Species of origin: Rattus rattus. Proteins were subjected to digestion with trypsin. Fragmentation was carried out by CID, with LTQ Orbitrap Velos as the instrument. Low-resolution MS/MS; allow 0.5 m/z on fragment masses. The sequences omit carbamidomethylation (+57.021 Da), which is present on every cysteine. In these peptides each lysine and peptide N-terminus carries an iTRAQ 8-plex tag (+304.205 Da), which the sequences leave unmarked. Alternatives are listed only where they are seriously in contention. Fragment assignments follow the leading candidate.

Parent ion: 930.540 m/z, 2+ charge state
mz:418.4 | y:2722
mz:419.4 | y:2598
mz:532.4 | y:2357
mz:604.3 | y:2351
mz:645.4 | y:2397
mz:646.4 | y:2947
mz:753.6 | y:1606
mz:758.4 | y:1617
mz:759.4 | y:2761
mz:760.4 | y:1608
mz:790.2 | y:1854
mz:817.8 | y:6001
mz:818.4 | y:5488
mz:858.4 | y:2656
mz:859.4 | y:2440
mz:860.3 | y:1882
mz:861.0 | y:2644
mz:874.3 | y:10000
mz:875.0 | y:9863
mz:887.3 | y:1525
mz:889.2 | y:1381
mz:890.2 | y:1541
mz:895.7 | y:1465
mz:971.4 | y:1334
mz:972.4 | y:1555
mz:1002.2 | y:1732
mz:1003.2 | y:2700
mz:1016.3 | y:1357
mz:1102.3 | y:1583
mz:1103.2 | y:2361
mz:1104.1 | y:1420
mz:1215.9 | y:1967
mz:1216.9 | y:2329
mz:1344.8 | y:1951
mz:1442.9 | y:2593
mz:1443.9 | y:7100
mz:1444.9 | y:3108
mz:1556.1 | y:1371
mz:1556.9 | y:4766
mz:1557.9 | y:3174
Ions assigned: 604.3 (y5), 790.2 (y7), 889.2 (y8), 1442.9 (y13), 418.4 (b1), 646.4 (b3), 759.4 (b4), 858.4 (b5), 971.4 (b6), 760.4 (b4 iso1)
Matches:
  IVELVIVADNSEVR: highly likely, 90%
Bond coverage: 7 of 13
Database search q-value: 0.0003
Protein: Disintegrin and metalloproteinase domain-containing protein 15 (Adam15, Q9QYV0)
Protein positions: 216-229
Measured neutral mass: 1859.065 Da